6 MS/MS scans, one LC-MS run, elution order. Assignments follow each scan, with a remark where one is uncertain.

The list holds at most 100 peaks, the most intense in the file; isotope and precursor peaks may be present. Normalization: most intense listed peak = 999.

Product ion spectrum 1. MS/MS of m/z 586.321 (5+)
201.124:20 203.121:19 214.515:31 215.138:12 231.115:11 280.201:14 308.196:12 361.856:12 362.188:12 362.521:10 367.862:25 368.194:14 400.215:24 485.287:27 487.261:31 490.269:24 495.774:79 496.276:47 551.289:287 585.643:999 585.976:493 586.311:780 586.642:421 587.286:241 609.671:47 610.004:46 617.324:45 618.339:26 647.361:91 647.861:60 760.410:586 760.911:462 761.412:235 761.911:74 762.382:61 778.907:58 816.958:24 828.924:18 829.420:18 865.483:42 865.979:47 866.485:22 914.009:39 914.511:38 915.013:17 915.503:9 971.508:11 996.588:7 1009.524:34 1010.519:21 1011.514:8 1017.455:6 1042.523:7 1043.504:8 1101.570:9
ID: K[+42.0470]TMSKPSNGQPPIPEKRPPEVQHFR
ID confidence: 35%
Other candidates: none
Labelled peaks: internal-PPI 308.20; b10 3+ 367.86; b10 3+ 13C 368.19; b11 3+ 400.22; b9 2+ 487.26; b4 490.27; b10 2+ 551.29; y15 3+ 609.67; y15 3+ 13C 610.00; y10 2+ 647.36; y10 2+ 13C 647.86; y12 2+ 760.41; y12 2+ 13C 760.91; y12 2+ 13C2 761.41; y12 2+ 13C3 761.91; y13 2+ 816.96; y14 2+ 865.48; y14 2+ 13C 865.98; y14 2+ 13C2 866.49; y15 2+ 914.01; y15 2+ 13C 914.51; y15 2+ 13C2 915.01; y8 1009.52; y8 13C 1010.52; y8 13C2 1011.51; b10 1101.57

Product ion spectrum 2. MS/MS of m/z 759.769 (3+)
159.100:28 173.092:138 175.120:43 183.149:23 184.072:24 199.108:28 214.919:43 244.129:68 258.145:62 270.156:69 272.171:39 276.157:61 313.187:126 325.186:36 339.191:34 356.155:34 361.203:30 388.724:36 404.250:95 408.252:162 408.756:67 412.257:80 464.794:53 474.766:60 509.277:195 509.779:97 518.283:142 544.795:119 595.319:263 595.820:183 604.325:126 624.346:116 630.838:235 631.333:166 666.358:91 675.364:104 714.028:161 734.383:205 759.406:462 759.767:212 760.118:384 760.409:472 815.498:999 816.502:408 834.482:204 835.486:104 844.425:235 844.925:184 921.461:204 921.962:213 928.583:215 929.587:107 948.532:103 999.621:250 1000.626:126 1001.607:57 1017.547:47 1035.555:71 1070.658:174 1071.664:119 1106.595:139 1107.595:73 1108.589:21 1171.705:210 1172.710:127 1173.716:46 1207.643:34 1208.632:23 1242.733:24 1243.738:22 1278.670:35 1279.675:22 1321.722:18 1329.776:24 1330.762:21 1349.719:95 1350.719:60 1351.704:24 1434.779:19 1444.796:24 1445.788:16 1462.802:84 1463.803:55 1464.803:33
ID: none found

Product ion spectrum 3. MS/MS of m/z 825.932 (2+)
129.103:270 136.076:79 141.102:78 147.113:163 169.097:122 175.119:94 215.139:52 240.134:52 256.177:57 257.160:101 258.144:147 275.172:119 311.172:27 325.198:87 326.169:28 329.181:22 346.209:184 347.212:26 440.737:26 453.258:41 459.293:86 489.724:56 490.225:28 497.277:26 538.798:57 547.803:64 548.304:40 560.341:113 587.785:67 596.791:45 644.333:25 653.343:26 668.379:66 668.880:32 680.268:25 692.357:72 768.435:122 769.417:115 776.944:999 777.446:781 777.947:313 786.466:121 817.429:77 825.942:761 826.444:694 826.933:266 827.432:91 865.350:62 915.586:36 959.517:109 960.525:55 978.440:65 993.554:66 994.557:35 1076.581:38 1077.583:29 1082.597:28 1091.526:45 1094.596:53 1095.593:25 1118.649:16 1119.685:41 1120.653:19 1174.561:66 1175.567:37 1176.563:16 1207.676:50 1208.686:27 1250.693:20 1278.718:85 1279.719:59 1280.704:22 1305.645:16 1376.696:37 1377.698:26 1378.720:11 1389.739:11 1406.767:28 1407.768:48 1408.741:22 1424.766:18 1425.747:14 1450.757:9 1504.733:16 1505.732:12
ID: RVS[+79.9663]QEANLLTLAQK
ID confidence: 98%
Other candidates: none
Bonds covered: 8 of 13
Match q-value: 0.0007
From protein: Mitotic deacetylase associated SANT domain protein (Mideas, E9Q2I4)
Labelled peaks: y1-H2O 129.10; y1 147.11; internal-LT 215.14; b2 256.18; y2-H2O 257.16; y2-NH3 258.14; y2 275.17; b3-H3PO4 325.20; y3-NH3 329.18; y3 346.21; y3 13C 347.21; b8-H3PO4 2+ 440.74; b4-H3PO4 453.26; y4 459.29; b8 2+ 489.72; b8 2+ 13C 490.23; b9-H3PO4 2+ 497.28; b10-H3PO4 2+ 547.80; b10-H3PO4 2+ 13C 548.30; y5 560.34; b10-H2O 2+ 587.79; b10 2+ 596.79; b11-H2O 2+ 644.33; precursor-H3PO4 2+ 776.94; precursor-H3PO4 2+ 13C 777.45; precursor-H3PO4 2+ 13C2 777.95; b7 865.35; b8 978.44; b9-H3PO4 993.55; b9-H3PO4 13C 994.56; b9 1091.53; b10-H3PO4 1094.60; b10-H3PO4 13C 1095.59; b10-H2O 1174.56; b10-H2O 13C 1175.57; b10-H2O 13C2 1176.56; b11-H3PO4 1207.68; b11-H3PO4 13C 1208.69; b12-H3PO4 1278.72; b12-H3PO4 13C 1279.72; b11 1305.65; b12 1376.70; b12 13C 1377.70; b13-H3PO4 1406.77

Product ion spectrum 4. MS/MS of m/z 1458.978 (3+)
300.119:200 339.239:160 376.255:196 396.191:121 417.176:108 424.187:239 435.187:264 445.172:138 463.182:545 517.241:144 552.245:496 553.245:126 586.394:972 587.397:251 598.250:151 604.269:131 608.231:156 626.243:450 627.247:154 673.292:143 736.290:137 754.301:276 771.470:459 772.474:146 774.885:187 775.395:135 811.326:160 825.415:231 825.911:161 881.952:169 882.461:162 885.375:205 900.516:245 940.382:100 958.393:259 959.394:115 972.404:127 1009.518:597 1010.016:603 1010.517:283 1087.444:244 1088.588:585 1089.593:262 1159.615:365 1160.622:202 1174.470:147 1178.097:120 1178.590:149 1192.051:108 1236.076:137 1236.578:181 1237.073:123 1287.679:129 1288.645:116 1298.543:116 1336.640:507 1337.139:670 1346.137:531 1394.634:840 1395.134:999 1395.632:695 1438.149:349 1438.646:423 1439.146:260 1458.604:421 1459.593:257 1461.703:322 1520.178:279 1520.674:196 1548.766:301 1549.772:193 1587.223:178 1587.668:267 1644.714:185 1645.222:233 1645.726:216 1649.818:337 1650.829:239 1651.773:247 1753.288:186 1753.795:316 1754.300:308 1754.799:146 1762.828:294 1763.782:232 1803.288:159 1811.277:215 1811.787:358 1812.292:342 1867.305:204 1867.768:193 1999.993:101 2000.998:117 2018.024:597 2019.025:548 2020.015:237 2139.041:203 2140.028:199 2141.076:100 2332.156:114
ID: DSPYYQGFESYYSPGYAQSS[+79.9663]PGTLTSSSQAGMEGQPLKTK
ID confidence: 65%
Other candidates: DSPYYQGFESYYSPGY[+79.9663]AQSSPGTLTSSSQAGMEGQPLKTK 20%; DSPYYQGFESYYSPGYAQS[+79.9663]SPGTLTSSSQAGMEGQPLKTK 15%
From protein: Zinc finger protein 609 (Znf609, Q8BZ47)
Labelled peaks for the first candidate: b3 300.12; internal-PLK 339.24; y3 376.26; internal-PYY 424.19; a4 435.19; b4-H2O 445.17; b4 463.18; internal-PGYAQ 517.24; internal-PYYQ 552.25; internal-PYYQ 13C 553.25; y5 586.39; y5 13C 587.40; a5 598.25; internal-PGYAQS 604.27; b5-H2O 608.23; b5 626.24; b5 13C 627.25; b6-H2O 736.29; b6 754.30; y7 771.47; y7 13C 772.47; y15 2+ 774.89; b7 811.33; y16 2+ 825.42; y16 2+ 13C 825.91; y17 2+ 881.95; y17 2+ 13C 882.46; y8 900.52; b8-H2O 940.38; b8 958.39; b8 13C 959.39; y20 2+ 1009.52; y20 2+ 13C 1010.02; y20 2+ 13C2 1010.52; b9 1087.44; y10 1088.59; y10 13C 1089.59; y11 1159.62; y11 13C 1160.62; b10 1174.47; y23-NH3 2+ 1192.05; y24 2+ 1236.08; y24 2+ 13C 1236.58; y24 2+ 13C2 1237.07; y12 1287.68; y26 2+ 1346.14; y27 2+ 1394.63; y27 2+ 13C 1395.13; y27 2+ 13C2 1395.63; y28 2+ 1438.15; y28 2+ 13C 1438.65; y28 2+ 13C2 1439.15; y15 1548.77; y15 13C 1549.77; y31 2+ 1644.71; y31 2+ 13C 1645.22; y31 2+ 13C2 1645.73; y16 1649.82; y16 13C 1650.83; y34 2+ 1811.28; y34 2+ 13C 1811.79; y34 2+ 13C2 1812.29; y20-H2O 1999.99; y20-H2O 13C 2001.00; y20 2018.02; y20 13C 2019.03; y20 13C2 2020.02

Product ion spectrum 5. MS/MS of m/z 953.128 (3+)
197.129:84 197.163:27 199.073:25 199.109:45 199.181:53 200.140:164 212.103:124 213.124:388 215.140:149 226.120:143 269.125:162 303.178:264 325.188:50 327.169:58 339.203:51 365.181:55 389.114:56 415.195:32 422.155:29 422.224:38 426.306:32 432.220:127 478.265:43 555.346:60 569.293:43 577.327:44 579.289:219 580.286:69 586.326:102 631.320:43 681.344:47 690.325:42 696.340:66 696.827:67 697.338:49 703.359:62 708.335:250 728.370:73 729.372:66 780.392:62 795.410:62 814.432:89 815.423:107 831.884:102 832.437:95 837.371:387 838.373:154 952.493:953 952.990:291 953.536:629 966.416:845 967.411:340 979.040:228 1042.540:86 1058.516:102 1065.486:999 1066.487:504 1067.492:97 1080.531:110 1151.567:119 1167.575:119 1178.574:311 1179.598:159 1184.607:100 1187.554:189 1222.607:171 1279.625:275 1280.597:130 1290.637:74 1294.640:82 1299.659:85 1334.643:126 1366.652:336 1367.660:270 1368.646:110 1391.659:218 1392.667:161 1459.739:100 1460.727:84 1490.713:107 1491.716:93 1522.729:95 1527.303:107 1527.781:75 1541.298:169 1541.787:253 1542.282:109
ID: AKLLEEMDQEFGVSTLVEEEFEQR isolated at M+1
ID confidence: 99%
Other candidates: none
Bonds covered: 18 of 23
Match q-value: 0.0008
From protein: U4/U6.U5 tri-snRNP-associated protein 1 (Sart1, Q9Z315)
Labelled peaks: internal-TL-H2O 197.13; b2 200.14; internal-TL 215.14; y2 303.18; y3-NH3 415.20; b4 426.31; y3 432.22; b5 555.35; y4 579.29; y5-H2O 690.33; b12 2+ 696.34; y5 708.34; b7 815.42; y6 837.37; y6 13C 838.37; y7 966.42; b9 1058.52; y8 1065.49; y8 13C 1066.49; y8 13C2 1067.49; y9 1178.57; b10 1187.55; y10 1279.63; b11 1334.64; y11 1366.65; y11 13C 1367.66; b12 1391.66; b12 13C 1392.67; b13 1490.71; b13 13C 1491.72; y13 1522.73

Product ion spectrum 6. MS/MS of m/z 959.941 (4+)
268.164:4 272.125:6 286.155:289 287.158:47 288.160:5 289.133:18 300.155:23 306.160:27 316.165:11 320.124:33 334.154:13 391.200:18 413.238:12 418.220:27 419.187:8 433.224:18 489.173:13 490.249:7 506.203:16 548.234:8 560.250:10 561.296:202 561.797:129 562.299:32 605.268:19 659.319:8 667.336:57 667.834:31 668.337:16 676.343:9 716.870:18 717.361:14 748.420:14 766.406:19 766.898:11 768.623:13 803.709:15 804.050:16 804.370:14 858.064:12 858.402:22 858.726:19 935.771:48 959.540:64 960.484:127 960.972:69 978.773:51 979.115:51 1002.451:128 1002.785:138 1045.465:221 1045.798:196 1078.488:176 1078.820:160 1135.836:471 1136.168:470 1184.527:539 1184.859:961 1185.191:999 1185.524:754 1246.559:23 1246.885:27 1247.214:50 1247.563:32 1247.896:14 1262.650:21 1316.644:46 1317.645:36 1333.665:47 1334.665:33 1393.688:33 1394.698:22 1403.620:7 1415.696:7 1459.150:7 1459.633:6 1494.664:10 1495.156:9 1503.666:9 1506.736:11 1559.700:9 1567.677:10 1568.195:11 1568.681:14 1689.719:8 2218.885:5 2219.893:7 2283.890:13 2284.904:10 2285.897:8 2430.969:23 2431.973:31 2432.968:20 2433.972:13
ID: VWFGDVE[-18.0106]AETMYRCGESM[+15.9949]LCVVPDISAFREGWR
ID confidence: 10%
Other candidates: VWFGDVEAE[-18.0106]TM[+15.9949]YRCGESMLCVVPDISAFREGWR 5%; VWFGDVEAETM[+15.9949]YRCGE[-18.0106]SMLCVVPDISAFREGWR 5%; VWFGDVE[-18.0106]AETM[+15.9949]YRCGESMLCVVPDISAFREGWR 5%
Labelled peaks for the first candidate: internal-GDV 272.13; b2 286.16; b2 13C 287.16; b2 13C2 288.16; internal-WF-CO 306.16; internal-FGD 320.12; internal-WF 334.15; y3 418.22; b3 433.22; b4 490.25; internal-WFGD 506.20; y9 2+ 561.30; y9 2+ 13C 561.80; y9 2+ 13C2 562.30; b5 605.27; y11 2+ 667.34; y11 2+ 13C 667.83; y11 2+ 13C2 668.34; y12 2+ 716.87; y13 2+ 766.41; y31 3+ 1184.53; y31 3+ 13C 1184.86; y31 3+ 13C2 1185.19; y31 3+ 13C3 1185.52; y32 3+ 1246.56; y32 3+ 13C 1246.89; y32 3+ 13C2 1247.21; y11-NH3 1316.64; y11-NH3 13C 1317.65; y11 1333.67; y11 13C 1334.67; y12-NH3 1415.70

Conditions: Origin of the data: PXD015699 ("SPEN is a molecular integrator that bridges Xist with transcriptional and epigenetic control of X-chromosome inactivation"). Species sampled: Mus musculus. Conditions of this sample: material: nuclear extract; extract: GFP-trap immunoprecipitate. The peptides result from digestion with trypsin. Precursors were fragmented using HCD; instrument: Q Exactive HF-X.